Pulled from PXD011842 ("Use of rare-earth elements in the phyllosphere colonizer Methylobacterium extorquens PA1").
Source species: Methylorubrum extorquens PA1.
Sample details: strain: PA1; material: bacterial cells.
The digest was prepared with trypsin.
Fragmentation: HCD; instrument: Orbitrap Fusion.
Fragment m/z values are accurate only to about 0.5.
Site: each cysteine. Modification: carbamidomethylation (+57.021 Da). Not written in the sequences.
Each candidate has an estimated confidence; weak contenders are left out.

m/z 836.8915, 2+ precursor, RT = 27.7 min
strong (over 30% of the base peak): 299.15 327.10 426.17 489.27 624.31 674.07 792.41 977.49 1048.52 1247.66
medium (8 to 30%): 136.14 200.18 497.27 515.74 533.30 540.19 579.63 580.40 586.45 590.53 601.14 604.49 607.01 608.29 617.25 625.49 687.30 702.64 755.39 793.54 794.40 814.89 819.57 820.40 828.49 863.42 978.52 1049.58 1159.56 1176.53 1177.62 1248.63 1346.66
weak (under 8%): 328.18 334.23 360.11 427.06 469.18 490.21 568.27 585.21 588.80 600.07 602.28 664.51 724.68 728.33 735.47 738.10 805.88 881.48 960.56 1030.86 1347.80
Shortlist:
  YYVAQANAGMDEGRK	almost certain
Modifications: none
Molecular formula: C71H109N21O24S
Monoisotopic mass: 1671.7675 Da
Precursor error: +0.6 ppm
Explained intensity: 72%
Species: Methylorubrum extorquens
Measured neutral mass: 1671.768 Da
Annotated peaks: 360.11 y3 | 489.27 y4 | 604.49 y5 | 735.47 y6 | 792.41 y7 | 863.42 y8 | 977.49 y9 | 1048.52 y10 | 1176.53 y11 | 588.80 y11²⁺ | 1247.66 y12 | 624.31 y12²⁺ | 1346.66 y13 | 674.07 y13²⁺ | 327.10 b2 | 426.17 b3 | 497.27 b4 | 881.48 b8 | 960.56 y9-NH3 | 515.74 y10-H2O²⁺ | 1159.56 y11-NH3 | 608.29 b5-NH3 | 299.15 a2 | 469.18 a4 | 427.06 b3 iso1 | 490.21 y4 iso1 | 793.54 y7 iso1 | 978.52 y9 iso1 | 1049.58 y10 iso1 | 1177.62 y11 iso1 | 1248.63 y12 iso1 | 1347.80 y13 iso1